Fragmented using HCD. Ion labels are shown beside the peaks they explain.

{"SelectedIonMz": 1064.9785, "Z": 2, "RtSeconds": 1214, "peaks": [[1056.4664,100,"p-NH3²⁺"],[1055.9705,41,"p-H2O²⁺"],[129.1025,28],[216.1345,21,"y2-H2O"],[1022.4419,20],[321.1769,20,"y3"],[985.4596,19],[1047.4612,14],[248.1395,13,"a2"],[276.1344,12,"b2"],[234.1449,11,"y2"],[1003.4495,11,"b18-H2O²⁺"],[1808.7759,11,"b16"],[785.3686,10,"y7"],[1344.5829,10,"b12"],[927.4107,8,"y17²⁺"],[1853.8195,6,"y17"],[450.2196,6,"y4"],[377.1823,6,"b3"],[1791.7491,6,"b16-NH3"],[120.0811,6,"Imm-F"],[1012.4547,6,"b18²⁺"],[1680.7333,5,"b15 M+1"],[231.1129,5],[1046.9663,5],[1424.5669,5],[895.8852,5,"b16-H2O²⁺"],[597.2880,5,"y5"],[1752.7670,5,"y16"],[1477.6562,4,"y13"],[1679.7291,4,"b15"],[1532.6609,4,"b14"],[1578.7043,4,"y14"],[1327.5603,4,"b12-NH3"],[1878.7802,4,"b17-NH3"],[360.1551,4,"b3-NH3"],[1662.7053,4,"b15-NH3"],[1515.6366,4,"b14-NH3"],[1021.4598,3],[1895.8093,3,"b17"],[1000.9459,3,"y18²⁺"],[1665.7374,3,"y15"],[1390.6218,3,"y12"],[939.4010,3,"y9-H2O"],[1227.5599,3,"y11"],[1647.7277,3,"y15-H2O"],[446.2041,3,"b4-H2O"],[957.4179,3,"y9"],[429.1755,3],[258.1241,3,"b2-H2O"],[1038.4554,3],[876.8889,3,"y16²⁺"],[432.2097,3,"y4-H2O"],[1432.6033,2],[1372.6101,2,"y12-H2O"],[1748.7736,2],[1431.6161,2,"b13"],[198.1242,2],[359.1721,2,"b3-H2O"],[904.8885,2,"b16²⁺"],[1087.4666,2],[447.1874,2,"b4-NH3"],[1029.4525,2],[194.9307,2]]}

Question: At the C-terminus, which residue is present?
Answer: Serine, written S.

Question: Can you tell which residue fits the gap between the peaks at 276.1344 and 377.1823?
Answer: The spacing comes out at 101.0479. That corresponds to threonine (T), residue mass 101.0477.

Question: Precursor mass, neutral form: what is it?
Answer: It is 2127.942 Da, since (m/z − 1.00728) × 2 gives that value.

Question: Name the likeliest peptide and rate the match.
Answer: QFTSSTSYNRGDSTFESKS
Est. probability: 0.99

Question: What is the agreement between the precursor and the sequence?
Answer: The error is +3.7 ppm, given a calculated m/z of 1064.9745.

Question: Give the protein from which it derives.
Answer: Fibrinogen alpha chain (FGA, P02671), residues 582 to 600.